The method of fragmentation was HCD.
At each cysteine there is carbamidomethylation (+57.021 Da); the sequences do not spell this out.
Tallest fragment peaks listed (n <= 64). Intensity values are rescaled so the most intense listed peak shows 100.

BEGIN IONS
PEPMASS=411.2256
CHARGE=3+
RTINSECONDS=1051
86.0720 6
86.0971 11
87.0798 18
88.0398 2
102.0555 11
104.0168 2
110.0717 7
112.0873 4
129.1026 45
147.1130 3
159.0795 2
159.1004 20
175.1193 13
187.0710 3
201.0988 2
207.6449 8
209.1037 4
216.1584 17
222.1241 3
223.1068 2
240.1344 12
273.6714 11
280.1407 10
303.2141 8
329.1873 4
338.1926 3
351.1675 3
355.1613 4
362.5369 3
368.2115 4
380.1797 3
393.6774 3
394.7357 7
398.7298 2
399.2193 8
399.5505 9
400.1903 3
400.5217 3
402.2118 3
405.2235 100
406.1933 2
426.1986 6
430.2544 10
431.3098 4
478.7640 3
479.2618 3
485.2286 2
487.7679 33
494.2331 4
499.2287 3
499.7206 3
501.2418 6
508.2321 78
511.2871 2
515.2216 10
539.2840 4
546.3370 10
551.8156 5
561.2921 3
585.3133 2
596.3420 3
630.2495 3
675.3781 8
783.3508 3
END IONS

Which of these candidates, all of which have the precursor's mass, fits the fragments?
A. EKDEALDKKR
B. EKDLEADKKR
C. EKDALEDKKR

Candidate C, EKDALEDKKR. How many b and y ions does each candidate match? 9 for A, 9 for B and 12 for C.

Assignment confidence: 99%
Annotated peaks: 86.0971 Imm-L/I, 88.0398 Imm-D, 102.0555 a1, 112.0873 Imm-R-NH3, 175.1193 y1, 187.0710 int(DA), 207.6449 y3-NH3 2+, 216.1584 y3 2+, 240.1344 b2-H2O, 273.6714 y4 2+, 303.2141 y2, 329.1873 y5-H2O 2+, 338.1926 y5 2+, 355.1613 b3-H2O, 368.2115 y9 3+, 394.7357 y6 2+, 405.2235 parent-H2O 3+, 426.1986 b4-H2O, 430.2544 y7 2+, 431.3098 y3, 478.7640 y8-H2O 2+, 479.2618 y8-H2O 2+ 13C, 487.7679 y8 2+, 539.2840 b5-H2O, 546.3370 y4, 551.8156 y9 2+, 675.3781 y5, 783.3508 b7-H2O